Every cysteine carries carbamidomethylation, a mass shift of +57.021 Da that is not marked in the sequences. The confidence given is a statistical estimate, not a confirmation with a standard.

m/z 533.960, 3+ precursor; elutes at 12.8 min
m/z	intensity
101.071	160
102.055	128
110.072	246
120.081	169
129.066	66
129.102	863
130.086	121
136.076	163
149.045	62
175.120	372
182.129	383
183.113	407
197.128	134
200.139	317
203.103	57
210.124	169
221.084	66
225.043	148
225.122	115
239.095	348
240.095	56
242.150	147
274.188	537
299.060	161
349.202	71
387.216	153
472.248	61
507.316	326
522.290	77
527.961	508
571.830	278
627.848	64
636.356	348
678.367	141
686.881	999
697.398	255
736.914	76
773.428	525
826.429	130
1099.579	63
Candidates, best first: {"QVTEEVRKNIEVR": "probable"}
Mods: none
Calculated mass: 1598.8740 Da
Protein match: Nucleoprotein TPR (TPR, P12270)
Order not shown by the fragments: Q1-V2, V6-E11
Fragment annotation:
a1	101.071
E immonium	102.055
y1	175.120
a2	200.139
b2-H2O	210.124
y2	274.188
y8++	507.316
prec-H2O+++	527.961
y9++	571.830
y10-NH3++	627.848
y10++	636.356
y11-NH3++	678.367
y11++	686.881

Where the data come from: The sample was prepared from Homo sapiens. Recorded for this sample: material: peripheral blood mononuclear cells; treatment: inflammatory stimulation plus dexamethasone; extract: nuclear proteins; method: Q Exactive LC-MS/MS. Digestion: trypsin. The experiment used HCD for fragmentation.